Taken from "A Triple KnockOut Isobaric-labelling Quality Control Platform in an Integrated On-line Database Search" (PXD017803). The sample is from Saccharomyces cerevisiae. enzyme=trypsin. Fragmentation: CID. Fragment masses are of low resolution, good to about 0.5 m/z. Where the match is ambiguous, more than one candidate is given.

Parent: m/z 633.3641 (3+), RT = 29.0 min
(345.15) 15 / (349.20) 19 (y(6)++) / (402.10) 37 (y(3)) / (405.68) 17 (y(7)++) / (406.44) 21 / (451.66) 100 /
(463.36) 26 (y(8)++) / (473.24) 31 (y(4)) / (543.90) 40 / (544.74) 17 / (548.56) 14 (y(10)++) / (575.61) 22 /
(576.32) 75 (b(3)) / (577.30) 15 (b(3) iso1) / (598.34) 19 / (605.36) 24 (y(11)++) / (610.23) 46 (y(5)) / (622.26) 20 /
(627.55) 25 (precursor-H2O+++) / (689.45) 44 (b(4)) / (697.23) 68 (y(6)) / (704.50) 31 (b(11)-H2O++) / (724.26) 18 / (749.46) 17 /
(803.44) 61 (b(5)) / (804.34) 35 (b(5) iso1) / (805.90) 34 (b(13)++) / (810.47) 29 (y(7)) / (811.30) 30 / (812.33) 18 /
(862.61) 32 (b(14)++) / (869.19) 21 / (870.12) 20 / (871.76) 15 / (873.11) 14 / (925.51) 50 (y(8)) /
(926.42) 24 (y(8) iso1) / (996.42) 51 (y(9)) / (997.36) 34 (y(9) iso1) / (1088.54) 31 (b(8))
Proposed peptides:
  (itraq8)-TAVLNVADISHALNR (99%)
Modifications: an iTRAQ 8-plex tag on the N-terminus | Chemical formula: C75[13C]7H140N25[15N]O25 | Theoretical neutral mass: 1897.0688 Da | Backbone bonds with an ion: 12 of 14 | Precursor neutral mass: 1897.070 Da | Residues whose order the peaks leave open: T1-V3